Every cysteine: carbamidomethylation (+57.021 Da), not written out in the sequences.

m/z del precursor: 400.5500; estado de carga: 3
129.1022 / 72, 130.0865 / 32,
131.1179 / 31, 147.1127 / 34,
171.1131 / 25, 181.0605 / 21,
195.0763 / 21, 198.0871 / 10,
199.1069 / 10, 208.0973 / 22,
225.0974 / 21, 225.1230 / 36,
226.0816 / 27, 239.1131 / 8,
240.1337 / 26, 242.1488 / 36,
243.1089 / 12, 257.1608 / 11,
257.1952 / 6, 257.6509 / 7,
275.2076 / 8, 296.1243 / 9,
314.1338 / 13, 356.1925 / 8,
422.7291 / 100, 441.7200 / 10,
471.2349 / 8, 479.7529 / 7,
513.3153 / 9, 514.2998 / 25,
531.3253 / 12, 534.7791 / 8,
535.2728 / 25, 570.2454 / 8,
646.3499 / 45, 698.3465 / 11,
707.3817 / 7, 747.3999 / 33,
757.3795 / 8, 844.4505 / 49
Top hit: IQNPTDQQKK
Confidence: 99%
Close rivals: n/a
Modified residues: none
Formula: C50H86N16O18
Monoisotopic mass: 1198.6306 Da
Precursor mass error: -2.0 ppm
Share of listed intensity explained: 72%
Bond coverage: 7 of 9
From protein: Proliferation-associated protein 2G4 (PA2G4, Q9UQ80)
Protein positions: 202-211
Observed mass: 1198.628 Da
Stretches of unproven order: I1-Q2
Annotated peaks: 129.10 -> y1-H2O, 130.09 -> y1-NH3, 147.11 -> y1, 171.11 -> internal-PT-CO, 199.11 -> internal-PT, 225.12 -> b2-NH3, 242.15 -> b2, 243.11 -> internal-QN, 257.16 -> internal-QK, 257.20 -> y2-H2O, 257.65 -> y4-NH3++, 275.21 -> y2, 296.12 -> internal-PTD-H2O, 314.13 -> internal-PTD, 356.19 -> b3, 422.73 -> y7++, 471.23 -> y8-NH3++, 479.75 -> y8++, 513.32 -> y4-H2O, 514.30 -> y4-NH3, 531.33 -> y4, 534.78 -> y9-H2O++, 646.35 -> y5, 698.35 -> internal-PTDQQK, 747.40 -> y6, 844.45 -> y7

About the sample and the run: Origin (species): Homo sapiens. Peptides were fragmented with HCD.